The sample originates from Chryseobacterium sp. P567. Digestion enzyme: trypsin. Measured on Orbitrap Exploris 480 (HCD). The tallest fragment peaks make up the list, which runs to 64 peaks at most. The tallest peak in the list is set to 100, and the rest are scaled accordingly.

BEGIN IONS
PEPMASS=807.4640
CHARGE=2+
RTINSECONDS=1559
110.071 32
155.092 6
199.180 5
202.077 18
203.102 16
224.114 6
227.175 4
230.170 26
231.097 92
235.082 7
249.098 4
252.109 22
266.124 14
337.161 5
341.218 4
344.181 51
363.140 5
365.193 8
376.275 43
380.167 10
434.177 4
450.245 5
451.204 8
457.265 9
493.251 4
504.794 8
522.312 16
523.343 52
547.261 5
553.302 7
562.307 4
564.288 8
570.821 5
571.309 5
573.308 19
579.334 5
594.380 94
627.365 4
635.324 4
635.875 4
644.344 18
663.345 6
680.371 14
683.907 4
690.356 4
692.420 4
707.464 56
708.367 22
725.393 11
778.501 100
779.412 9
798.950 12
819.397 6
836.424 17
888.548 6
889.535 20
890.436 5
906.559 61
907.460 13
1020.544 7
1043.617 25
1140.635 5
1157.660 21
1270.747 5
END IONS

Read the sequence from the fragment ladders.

A precursor at m/z 807.4640 with charge 2+ means a neutral mass of 1612.913 Da.

y ions in order from the C-terminus, measured from water plus a proton (19.018):
y1 376.275: +357.257 = K(+229.16)
y2 523.343: +147.068 = F
y3 594.380: +71.037 = A
y4 707.464: +113.084 = L/I
y5 778.501: +71.037 = A
y6 906.559: +128.058 = Q
y7 1043.617: +137.058 = H
y8 1157.660: +114.043 = N
y9 1270.747: +113.087 = L/I
Step from the final y ion to the whole peptide (MH+): 343.17 = unidentified residues

b ions, from the N-terminus, starting at a proton (1.007):
b2 231.097: +230.090 = a mass that would fit E + T, or M + V
b3 344.181: +113.084 = L/I
b4 457.265: +113.084 = L/I
b5 571.309: +114.044 = N
b6 708.367: +137.058 = H
b7 836.424: +128.057 = Q
b8 907.460: +71.036 = A
b9 1020.544: +113.084 = L/I
From the final b ion to the whole peptide (MH+ minus water): 575.37 = unidentified residues

These steps get as far as {230.090}LLNHQALAFK(tmt), leaving the gaps open. L stands for leucine or isoleucine, which have the same mass.

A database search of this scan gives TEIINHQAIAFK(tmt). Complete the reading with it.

230.090 Da is TE, whose residues add up to 230.090.
Whole peptide: calculated 1612.914 Da, measured 1612.913.

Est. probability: 99%
Fragment assignments:
  376.275 y1
  523.343 y2
  594.380 y3
  707.464 y4
  778.501 y5
  906.559 y6
  1043.617 y7
  522.312 y7²⁺
  1157.660 y8
  579.334 y8²⁺
  1270.747 y9
  635.875 y9²⁺
  692.420 y10²⁺
  231.097 b2
  344.181 b3
  457.265 b4
  571.309 b5
  708.367 b6
  836.424 b7
  907.460 b8
  1020.544 b9
  889.535 y6-NH3
  1140.635 y8-NH3
  570.821 y8-NH3²⁺
  627.365 y9-NH3²⁺
  683.907 y10-NH3²⁺
  553.302 b5-H2O
  690.356 b6-H2O
  819.397 b7-NH3
  890.436 b8-NH3
  203.102 a2
  680.371 a6
  798.950 parent-NH3²⁺
  199.180 int II-CO
  224.114 int NH-CO
  227.175 int II
  252.109 int NH
  266.124 int HQ
  337.161 int HQA
  341.218 int IIN
  365.193 int INH
  380.167 int NHQ
  450.245 int HQAI
  451.204 int NHQA
  493.251 int INHQ
  110.071 H immonium
  230.170 tag ion